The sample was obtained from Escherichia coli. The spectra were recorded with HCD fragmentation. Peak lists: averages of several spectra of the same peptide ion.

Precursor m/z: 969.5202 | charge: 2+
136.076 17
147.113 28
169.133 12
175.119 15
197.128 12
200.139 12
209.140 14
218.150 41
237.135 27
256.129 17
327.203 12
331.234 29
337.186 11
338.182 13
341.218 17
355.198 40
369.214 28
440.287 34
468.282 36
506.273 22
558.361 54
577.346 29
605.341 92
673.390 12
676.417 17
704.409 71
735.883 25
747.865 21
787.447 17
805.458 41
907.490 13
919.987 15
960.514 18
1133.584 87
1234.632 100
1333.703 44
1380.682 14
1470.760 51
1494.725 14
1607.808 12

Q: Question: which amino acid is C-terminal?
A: K (lysine).

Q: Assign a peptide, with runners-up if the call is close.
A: VPSAIHVTPEAYDGGLLAK
Confidence in the match: 99%
Next best: n/a

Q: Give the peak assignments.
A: 136.076 [immonium Y] | 147.113 [y_1] | 169.133 [a_2] | 197.128 [b_2] | 200.139 [y_2-H2O] | 209.140 [HV-CO internal] | 218.150 [y_2] | 237.135 [HV internal] | 256.129 [PSA internal] | 327.203 [a_4] | 331.234 [y_3] | 337.186 [b_4-H2O] | 338.182 [HVT internal] | 341.218 [GGLL internal] | 355.198 [b_4] | 369.214 [PSAI internal] | 440.287 [a_5] | 468.282 [b_5] | 506.273 [PSAIH internal] | 558.361 [y_6] | 577.346 [a_6] | 605.341 [b_6] | 673.390 [y_7] | 676.417 [a_7] | 704.409 [b_7] | 735.883 [y_14^2+] | 747.865 [b_15^2+] | 787.447 [b_8-H2O] | 805.458 [b_8] | 907.490 [y_9] | 919.987 [y_18^2+] | 960.514 [precursor-H2O^2+] | 1133.584 [y_11] | 1234.632 [y_12] | 1333.703 [y_13] | 1380.682 [b_13] | 1470.760 [y_14] | 1494.725 [b_15] | 1607.808 [b_16]

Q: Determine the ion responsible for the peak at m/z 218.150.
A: You are looking at y_2 at m/z 218.150, which corresponds to the last 2 residues (AK), charge 1+.

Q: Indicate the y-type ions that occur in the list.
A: y1, y2, y3, y6, y7, y9, y11, y12, y13, y14 and y18.